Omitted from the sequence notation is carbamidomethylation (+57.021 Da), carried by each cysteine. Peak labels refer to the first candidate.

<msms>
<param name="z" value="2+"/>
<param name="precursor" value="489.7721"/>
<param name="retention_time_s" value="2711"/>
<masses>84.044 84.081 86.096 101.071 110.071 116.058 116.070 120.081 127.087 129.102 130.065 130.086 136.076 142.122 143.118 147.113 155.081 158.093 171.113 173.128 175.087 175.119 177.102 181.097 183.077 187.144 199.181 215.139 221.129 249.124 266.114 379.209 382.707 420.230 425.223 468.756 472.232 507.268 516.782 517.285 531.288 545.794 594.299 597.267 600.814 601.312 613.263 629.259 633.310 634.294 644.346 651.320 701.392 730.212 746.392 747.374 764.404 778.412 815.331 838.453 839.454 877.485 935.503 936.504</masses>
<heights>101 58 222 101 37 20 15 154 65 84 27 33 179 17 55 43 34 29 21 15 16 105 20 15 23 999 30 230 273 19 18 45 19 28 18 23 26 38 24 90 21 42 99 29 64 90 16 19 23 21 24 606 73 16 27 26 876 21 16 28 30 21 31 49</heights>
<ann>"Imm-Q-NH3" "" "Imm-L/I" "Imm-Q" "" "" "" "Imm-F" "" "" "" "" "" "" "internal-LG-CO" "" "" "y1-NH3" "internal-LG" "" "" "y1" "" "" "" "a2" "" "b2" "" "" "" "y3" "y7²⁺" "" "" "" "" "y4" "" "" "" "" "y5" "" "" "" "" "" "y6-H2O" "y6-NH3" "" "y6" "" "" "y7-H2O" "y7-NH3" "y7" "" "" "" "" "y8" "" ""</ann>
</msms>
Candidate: TLLGSQGFR - 0.99
PTMs: none; Elemental formula: C43H71N13O13; Calculated monoisotopic mass: 977.5294 Da; Explained intensity: 68%; Bonds covered: 7 of 8; Protein match: Puromycin-sensitive aminopeptidase (KIW84_070865, A0A9D4ZV57); Position in protein: 490-498; Residues whose order the peaks leave open: G7-F8
Likely co-fragmented peptide: TFQGPPHGIQVER (3+), giving b2 249.124, y4 531.288, y6 701.392, y7 838.453, y8 935.503

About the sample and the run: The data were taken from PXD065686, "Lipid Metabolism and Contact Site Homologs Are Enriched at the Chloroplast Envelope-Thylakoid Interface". The sample material stems from Lathyrus oleraceus. Recorded for this sample: material: chloroplast membrane fraction; extract: sucrose gradient membrane fraction, in-gel tryptic digest. Proteolysis: trypsin. The spectra were recorded on Orbitrap Eclipse.